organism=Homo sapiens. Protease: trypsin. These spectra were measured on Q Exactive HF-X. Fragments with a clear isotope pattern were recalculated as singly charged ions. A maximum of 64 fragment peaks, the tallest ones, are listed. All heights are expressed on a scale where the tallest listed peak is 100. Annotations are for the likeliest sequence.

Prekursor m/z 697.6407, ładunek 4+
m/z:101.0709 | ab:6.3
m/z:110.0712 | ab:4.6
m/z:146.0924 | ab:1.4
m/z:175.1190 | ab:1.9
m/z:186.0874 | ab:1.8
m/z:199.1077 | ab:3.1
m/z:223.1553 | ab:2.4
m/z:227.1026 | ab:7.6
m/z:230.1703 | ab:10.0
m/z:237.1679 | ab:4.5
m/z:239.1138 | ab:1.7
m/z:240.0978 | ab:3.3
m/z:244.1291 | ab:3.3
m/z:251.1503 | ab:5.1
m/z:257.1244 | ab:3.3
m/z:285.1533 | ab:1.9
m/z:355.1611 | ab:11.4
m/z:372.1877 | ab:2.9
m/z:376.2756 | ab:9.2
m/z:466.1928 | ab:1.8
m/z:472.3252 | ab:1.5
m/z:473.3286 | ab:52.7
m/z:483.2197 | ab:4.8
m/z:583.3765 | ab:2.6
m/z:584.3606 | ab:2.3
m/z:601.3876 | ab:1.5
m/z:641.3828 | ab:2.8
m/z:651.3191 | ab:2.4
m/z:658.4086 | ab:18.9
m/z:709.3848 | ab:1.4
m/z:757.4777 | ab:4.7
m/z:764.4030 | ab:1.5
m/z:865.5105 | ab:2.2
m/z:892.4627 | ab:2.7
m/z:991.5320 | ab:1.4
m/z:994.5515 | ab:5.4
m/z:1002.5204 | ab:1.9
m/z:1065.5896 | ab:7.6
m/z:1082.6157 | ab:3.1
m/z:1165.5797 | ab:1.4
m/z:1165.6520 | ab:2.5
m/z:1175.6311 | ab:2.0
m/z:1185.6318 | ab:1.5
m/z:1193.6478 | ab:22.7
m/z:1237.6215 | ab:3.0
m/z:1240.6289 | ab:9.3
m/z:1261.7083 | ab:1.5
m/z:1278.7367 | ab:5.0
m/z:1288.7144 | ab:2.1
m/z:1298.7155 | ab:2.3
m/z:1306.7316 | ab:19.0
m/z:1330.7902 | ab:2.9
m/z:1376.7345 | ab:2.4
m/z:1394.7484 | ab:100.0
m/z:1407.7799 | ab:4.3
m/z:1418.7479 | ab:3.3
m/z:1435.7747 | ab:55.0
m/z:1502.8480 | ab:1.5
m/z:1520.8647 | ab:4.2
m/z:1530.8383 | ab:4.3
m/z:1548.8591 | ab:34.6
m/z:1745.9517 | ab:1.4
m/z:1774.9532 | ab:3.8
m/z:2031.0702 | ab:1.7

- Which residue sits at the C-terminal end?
  Lysine, K.

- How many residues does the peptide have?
  A total of 20 residues.

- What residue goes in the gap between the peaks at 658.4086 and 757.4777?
  The gap equals 99.0691 and corresponds to valine (V), which has a residue mass of 99.0684.

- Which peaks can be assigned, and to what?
  y1+	376.2756
y2+	473.3286
y2++	237.1679
y3+	601.3876
y4+	658.4086
y5+	757.4777
b2+	251.1503
b5+	865.5105
b6+	994.5515
b7+	1065.5896
b8+	1193.6478
b9+	1306.7316
b10+	1435.7747
b11+	1548.8591
b13+	1774.9532
b15+	2031.0702
y3-H2O+	583.3765
y3-NH3+	584.3606
y4-NH3+	641.3828
b8-H2O+	1175.6311
b9-H2O+	1288.7144
b10-NH3+	1418.7479
b10-H2O++	709.3848
b11-H2O+	1530.8383
a2+	223.1553
a8+	1165.6520
a9+	1278.7367
a10+	1407.7799
a11+	1520.8647
int GQ	186.0874
int PE-CO	199.1077
int PE	227.1026
int QQ	257.1244
int QVG	285.1533
int PEQ	355.1611
int PEQQ	483.2197
immonium Q	101.0709
immonium H	110.0712
intact tag	230.1703

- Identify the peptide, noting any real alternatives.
  HLEK(tmt)QEAQLELPEQQVGQPK(tmt)
How sure: 0.99

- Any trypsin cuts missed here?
  1: after K4.

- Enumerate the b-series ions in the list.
  b2, b5, b6, b7, b8, b9, b10, b11, b13 and b15.